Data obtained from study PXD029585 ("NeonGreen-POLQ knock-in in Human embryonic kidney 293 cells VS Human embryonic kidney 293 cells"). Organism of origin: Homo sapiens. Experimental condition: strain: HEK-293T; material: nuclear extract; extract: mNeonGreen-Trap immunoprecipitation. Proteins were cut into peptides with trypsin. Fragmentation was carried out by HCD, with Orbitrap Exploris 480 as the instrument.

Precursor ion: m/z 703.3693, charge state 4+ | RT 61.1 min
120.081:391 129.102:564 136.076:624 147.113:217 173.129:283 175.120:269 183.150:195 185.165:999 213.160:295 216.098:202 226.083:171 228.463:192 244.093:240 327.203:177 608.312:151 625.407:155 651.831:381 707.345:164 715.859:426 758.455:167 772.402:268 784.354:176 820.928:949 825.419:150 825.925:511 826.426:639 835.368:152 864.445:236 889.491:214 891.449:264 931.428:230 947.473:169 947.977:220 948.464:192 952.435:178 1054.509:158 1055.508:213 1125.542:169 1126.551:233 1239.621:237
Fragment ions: y1 = 175.120; y10^2 = 608.312; y11^2 = 651.831; y12^2 = 715.859; y13^2 = 772.402; y14^2 = 820.928; y15^2 = 864.445; b6 = 625.407; y12-17^2 = 707.345; internal GAS = 216.098; internal LNV = 327.203; F immonium = 120.081
Top hit: KGLNVIGASDQSPLQSPSNLRDNPFR 0.90
Modified residues: none
Theoretical neutral mass: 2809.4471 Da
Precursor mass error: +0.4 ppm
Bonds covered: 8 of 25
Protein's organism: Homo sapiens